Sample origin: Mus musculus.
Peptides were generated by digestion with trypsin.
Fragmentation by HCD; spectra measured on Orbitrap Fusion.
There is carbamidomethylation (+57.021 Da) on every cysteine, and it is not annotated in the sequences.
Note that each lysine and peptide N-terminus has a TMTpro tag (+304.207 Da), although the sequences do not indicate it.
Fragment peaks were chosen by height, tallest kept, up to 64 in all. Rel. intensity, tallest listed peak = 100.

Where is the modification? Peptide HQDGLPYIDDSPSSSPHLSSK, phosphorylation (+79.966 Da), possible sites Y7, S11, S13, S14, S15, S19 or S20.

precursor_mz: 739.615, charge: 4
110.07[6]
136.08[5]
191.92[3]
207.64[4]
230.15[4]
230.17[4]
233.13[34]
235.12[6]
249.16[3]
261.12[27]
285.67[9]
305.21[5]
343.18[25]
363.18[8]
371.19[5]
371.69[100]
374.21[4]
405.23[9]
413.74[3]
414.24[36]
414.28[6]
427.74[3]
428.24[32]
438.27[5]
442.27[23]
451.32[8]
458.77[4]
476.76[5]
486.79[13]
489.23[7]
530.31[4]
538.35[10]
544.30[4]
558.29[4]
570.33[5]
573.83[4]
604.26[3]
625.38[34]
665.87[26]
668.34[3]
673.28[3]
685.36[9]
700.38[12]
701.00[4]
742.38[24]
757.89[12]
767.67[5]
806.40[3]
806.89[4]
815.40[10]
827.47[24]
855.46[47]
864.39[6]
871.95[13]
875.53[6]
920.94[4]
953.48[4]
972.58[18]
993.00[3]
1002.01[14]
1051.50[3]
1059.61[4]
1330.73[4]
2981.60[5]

S11 is the modified position, so the peptide reads HQDGLPYIDDS(ph)PSSSPHLSSK. Looking at y(10)++ at 665.87 and y(10) at 1330.73, the match is with S11, not with S13. Placement on S11 fits y(8)++ at 573.83, y(10)++ at 665.87 and y(10) at 1330.73; placement on S14 does not. The observation of b(7)++ at 558.29, y(12)++ at 806.89 and y(13)++ at 864.39 is consistent with S11 and inconsistent with Y7.

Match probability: 0.99
Peak identities: y(1) 451.32 | y(2) 538.35 | y(3) 625.38 | y(5) 875.53 | y(5)++ 438.27 | y(6) 972.58 | y(6)++ 486.79 | y(7) 1059.61 | y(7)++ 530.31 | y(8)++ 573.83 | y(10) 1330.73 | y(10)++ 665.87 | y(12)++ 806.89 | y(13)++ 864.39 | y(14)++ 920.94 | y(16)+++ 701.00 | b(1) 442.27 | b(2) 570.33 | b(2)++ 285.67 | b(3) 685.36 | b(3)++ 343.18 | b(4) 742.38 | b(4)++ 371.69 | b(5) 855.46 | b(5)++ 428.24 | b(6)++ 476.76 | b(7)++ 558.29 | y(11)-H3PO4++ 700.38 | y(12)-H3PO4++ 757.89 | y(13)-H3PO4++ 815.40 | y(14)-H3PO4++ 871.95 | y(15)-H3PO4++ 953.48 | y(16)-H3PO4++ 1002.01 | b(4)-NH3++ 363.18 | a(1) 414.28 | a(5) 827.47 | int(PY-CO) 233.13 | int(PH) 235.12 | int(PY) 261.12 | int(LPY) 374.21 | int(PYID) 489.23 | int(PYIDD) 604.26 | imm. H 110.07 | imm. Y 136.08 | tag ion 305.21